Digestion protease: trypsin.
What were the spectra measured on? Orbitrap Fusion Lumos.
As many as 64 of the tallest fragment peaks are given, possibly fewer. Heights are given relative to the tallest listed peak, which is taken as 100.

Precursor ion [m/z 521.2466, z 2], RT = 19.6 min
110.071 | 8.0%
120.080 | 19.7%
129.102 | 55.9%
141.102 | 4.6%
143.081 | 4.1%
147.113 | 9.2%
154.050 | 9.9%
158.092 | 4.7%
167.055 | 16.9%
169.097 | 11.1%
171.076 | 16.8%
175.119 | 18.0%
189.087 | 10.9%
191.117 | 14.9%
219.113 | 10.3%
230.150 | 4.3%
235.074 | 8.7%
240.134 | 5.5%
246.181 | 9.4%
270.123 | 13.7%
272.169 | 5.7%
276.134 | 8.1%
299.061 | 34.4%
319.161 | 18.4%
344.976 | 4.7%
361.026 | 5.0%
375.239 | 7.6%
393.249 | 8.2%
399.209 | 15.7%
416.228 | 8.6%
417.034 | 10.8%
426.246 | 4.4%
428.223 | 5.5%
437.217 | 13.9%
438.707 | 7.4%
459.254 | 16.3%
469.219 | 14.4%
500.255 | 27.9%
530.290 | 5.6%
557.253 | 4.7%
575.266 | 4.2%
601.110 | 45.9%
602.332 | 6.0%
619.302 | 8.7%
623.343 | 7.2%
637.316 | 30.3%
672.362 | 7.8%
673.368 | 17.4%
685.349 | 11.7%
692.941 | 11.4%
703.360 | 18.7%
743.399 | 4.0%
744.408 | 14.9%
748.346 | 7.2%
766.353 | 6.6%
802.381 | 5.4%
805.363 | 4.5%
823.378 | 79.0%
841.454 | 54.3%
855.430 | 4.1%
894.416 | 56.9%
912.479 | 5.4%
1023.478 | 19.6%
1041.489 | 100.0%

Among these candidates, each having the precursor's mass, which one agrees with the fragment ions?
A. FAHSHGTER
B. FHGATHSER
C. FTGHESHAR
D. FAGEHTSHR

Option D. Matched b and y ions per candidate: 4 for A, 2 for B, 2 for C and 10 for D.

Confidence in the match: near certain
Peak identities:
110.07: Imm-H
120.08: Imm-F
158.09: y(1)-17
175.12: y(1)
191.12: a(2)
219.11: b(2)
276.13: b(3)
319.16: y(5)(2+)
399.21: y(3)
438.71: y(8)-18(2+)
500.26: y(4)
619.30: y(5)-18
637.32: y(5)
748.35: y(6)-18
766.35: y(6)
805.36: y(7)-18
823.38: y(7)
894.42: y(8)
1041.49: parent